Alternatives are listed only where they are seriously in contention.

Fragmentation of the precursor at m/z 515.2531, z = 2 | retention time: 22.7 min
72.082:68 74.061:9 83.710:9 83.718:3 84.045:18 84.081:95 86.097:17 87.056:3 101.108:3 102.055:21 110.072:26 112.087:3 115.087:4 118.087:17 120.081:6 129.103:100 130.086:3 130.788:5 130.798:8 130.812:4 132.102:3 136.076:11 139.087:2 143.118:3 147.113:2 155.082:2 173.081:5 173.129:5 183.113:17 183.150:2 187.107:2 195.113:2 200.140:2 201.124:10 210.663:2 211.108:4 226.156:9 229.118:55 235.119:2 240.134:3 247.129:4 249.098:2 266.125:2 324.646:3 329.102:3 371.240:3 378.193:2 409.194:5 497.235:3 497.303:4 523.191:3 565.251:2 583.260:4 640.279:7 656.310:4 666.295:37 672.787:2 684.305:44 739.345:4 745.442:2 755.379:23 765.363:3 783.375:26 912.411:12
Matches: {"RHDSSTVEV": 0.99}
Mods: none; Mass error: +2.9 ppm; Intensity explained: 49%; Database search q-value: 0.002; From protein: AT-rich interactive domain-containing protein 4B (ARID4B, Q4LE39); Neutral mass: 1028.492 Da; Order not shown by the fragments: R1-D3
Fragment matches:
72.082  immonium V
74.061  immonium T
84.045  immonium E-H2O
102.055  immonium E
110.072  immonium H
112.087  immonium R-NH3
118.087  y_1
229.118  y_2-H2O
247.129  y_2
409.194  b_3
565.251  b_5-H2O
583.260  b_5
656.310  a_6
666.295  b_6-H2O
684.305  b_6
755.379  a_7
765.363  b_7-H2O
783.375  b_7
912.411  b_8

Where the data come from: Taxonomy: Homo sapiens. Sample details: material: leukemic blasts; clinical group: acute myeloid leukemia; extract: MHC class I peptides. Peptides analyzed as is, no protease digest. These spectra were measured on Q Exactive HF.